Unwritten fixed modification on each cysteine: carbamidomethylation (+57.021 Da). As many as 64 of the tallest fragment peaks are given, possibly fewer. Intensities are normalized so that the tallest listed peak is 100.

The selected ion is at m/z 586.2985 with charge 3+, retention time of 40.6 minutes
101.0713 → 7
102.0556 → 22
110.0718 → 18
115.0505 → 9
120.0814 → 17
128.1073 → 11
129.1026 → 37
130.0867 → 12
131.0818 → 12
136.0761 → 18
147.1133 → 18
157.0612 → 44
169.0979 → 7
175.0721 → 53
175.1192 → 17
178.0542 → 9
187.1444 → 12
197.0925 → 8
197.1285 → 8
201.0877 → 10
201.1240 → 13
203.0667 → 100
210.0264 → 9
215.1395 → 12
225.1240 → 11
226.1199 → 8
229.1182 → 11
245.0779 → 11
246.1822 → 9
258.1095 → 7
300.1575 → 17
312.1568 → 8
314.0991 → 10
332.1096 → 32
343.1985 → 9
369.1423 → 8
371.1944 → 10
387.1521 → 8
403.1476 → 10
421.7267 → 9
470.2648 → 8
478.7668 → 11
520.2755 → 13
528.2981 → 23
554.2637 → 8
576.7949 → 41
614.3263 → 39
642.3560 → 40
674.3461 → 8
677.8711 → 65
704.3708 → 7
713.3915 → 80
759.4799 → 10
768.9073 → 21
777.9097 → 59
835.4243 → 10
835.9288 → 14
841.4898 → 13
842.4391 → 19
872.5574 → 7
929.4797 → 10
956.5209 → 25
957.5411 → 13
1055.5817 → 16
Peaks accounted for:
y1 +K	147.1133
y2 +V	246.1822
y6	614.3263
y7 +V	713.3915
y8 +K	841.4898
y9 +D	956.5209
y9^2	478.7668
y10 +V	1055.5817
y10^2	528.2981
y15^2	777.9097
y16^2 +D	835.4243
b2 +SD	203.0667
b3 +E	332.1096
y1-H2O	129.1026
y1-NH3	130.0867
y15-H2O^2	768.9073
b3-H2O	314.0991
a2	175.0721
int. AE	201.0877
int. DE	245.0779
int. EGA	258.1095
int. VDK	343.1985
int. GAEI	371.1944
int. EGAE	387.1521
immonium E	102.0556
immonium H	110.0718
y16^2 M+1	835.9288
What it could be:
#1 SDEGAEIVDKVGSSHVK	fairly confident
#2 SDEAGEIVDKVGSSHVK	doubtful
Chemical formula: C73H121N21O29; Monoisotopic mass: 1755.8639 Da; Explained intensity: 55%; Bonds covered: 10 of 16; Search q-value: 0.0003; Protein: TIM barrel protein (KB449_07185, A0ABT6TFX6); Order taken from the database: G4-I7, G12-H15

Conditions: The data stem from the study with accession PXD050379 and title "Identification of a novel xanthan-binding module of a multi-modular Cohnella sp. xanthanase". Source organism: Cohnella sp. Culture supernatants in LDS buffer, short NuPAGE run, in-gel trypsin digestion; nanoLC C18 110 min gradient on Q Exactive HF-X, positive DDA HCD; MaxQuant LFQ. Digestion: trypsin. Acquired with HCD fragmentation.